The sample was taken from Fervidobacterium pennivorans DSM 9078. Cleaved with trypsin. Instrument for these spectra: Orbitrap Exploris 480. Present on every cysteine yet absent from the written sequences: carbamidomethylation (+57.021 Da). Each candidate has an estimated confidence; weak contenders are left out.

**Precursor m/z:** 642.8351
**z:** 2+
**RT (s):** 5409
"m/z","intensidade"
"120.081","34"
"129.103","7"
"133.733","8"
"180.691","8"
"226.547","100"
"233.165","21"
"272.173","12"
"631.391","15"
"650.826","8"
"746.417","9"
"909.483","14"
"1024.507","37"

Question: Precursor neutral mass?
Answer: From (m/z − 1.00728) × 2 we get 1283.656 Da.

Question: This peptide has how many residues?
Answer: Its length is 10 residues.

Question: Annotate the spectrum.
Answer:
- imm. F, 120.081
- a2+, 233.165
- y2+, 272.173
- y5+, 631.391
- y6+, 746.417
- y7+, 909.483
- y8+, 1024.507

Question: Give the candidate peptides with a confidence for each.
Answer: LFDYDFIVPR (99%)